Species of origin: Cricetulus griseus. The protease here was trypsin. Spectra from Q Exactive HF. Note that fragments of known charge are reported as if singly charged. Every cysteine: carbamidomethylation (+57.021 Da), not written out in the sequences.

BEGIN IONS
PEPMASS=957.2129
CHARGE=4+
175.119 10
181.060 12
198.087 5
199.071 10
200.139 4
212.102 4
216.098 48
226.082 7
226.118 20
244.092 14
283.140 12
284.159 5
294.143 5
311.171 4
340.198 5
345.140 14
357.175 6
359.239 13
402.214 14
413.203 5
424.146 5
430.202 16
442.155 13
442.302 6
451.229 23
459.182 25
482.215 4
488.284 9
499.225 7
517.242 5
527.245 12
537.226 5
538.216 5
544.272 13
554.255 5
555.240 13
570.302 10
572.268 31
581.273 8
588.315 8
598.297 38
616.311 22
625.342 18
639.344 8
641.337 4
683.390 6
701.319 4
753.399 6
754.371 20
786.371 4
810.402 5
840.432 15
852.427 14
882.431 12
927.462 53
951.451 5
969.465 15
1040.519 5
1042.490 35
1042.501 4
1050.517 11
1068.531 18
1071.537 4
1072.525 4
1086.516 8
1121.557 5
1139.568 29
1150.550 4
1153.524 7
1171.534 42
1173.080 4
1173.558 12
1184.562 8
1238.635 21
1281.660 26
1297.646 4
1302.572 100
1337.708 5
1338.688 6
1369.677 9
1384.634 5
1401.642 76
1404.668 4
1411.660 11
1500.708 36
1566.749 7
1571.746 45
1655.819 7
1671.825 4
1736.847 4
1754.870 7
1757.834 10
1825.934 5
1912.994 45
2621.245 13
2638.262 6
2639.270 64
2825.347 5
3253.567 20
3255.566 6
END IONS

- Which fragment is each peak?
  175.119 y1 | 198.087 b2-H2O | 199.071 b2-NH3 | 212.102 int. PN | 216.098 b2 | 226.082 int. EN-H2O | 226.118 int. PQ | 244.092 int. EN | 283.140 int. PQG | 284.159 int. SVP | 311.171 int. VPN | 340.198 int. PNK | 345.140 b3 | 357.175 int. ENI | 359.239 y3 | 442.155 b4-NH3 | 451.229 int. HEAL | 459.182 b4 | 488.284 y4 | 517.242 int. PQGFS | 544.272 a5 | 554.255 b5-H2O | 555.240 b5-NH3 | 572.268 b5 | 616.311 int. PQGFSV | 625.342 y5 | 639.344 int. PNKEGL | 701.319 y12²⁺ | 753.399 y6 | 786.371 y14²⁺ | 840.432 y7 | 927.462 y8 | 1042.490 y9 | 1150.550 y21²⁺ | 1153.524 y10-H2O | 1171.534 y10 | 1302.572 y11 | 1369.677 y25²⁺ | 1401.642 y12 | 1404.668 y26-NH3²⁺ | 1500.708 y13 | 1571.746 y14 | 1757.834 y16 | 2621.245 y24-H2O | 2638.262 b25-NH3 | 2639.270 y24 | 2825.347 y26

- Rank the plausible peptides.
  1) SQENIPQGFSVPNKEGLDQSVAVVMEDSSQHEALR, 99%

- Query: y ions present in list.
  y1, y3, y4, y5, y6, y7, y8, y9, y10, y11, y12, y13, y14, y16, y21, y24, y25 and y26.

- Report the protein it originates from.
  Leucine zipper protein 1 (Luzp1, A0A3L7I8J7), residues 610 to 644; the same sequence is also encoded elsewhere (other genes: 1).